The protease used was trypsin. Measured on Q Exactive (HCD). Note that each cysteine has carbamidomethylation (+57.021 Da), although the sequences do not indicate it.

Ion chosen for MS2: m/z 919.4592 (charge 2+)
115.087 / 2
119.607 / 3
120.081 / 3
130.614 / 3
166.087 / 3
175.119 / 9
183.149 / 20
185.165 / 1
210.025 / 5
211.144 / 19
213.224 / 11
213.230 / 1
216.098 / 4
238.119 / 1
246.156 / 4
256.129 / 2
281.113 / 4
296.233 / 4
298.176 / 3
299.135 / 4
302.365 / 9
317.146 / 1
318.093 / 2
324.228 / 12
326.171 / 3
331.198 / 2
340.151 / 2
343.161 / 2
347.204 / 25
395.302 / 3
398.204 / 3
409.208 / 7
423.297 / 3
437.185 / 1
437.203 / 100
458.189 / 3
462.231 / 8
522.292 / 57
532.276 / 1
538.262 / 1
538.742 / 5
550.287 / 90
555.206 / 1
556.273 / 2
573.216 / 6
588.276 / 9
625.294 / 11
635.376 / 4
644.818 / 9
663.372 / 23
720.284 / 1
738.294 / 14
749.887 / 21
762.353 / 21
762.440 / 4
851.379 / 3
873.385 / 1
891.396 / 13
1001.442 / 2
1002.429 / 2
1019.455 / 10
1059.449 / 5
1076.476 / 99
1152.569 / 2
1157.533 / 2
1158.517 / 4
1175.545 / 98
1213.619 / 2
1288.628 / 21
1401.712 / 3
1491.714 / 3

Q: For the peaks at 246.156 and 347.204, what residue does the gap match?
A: That is a gap of 101.048, so it matches threonine (T) (residue mass 101.048).

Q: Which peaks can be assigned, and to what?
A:
175.119,y1
183.149,internal PL-CO
211.144,internal PL
246.156,y2
324.228,internal PLI
326.171,internal LDP
340.151,b3
347.204,y3
409.208,a4
423.297,internal PLIV
437.203,b4
462.231,y4
522.292,a5
532.276,b5-H2O
538.742,y9++
550.287,b5
588.276,y10++
625.294,y5
635.376,a6
644.818,y11++
663.372,b6
749.887,y13++
762.353,y6
762.440,b7
873.385,y7-H2O
891.396,y7
1001.442,y8-H2O
1002.429,y8-NH3
1019.455,y8
1059.449,y9-NH3
1076.476,y9
1157.533,y10-H2O
1158.517,y10-NH3
1175.545,y10
1213.619,b11
1288.628,y11
1401.712,y12
1491.714,b13

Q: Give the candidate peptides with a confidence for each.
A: {"[-17.0265]-QLDPLIVGQEHYDTAR": "99%"}

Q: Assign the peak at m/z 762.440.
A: The m/z 762.440 peak is b7, meaning the first 7 residues (QLDPLIV), charge 1+.

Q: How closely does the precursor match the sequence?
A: Calculated m/z: 919.4576; error: +1.8 ppm.

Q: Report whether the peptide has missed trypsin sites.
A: Zero.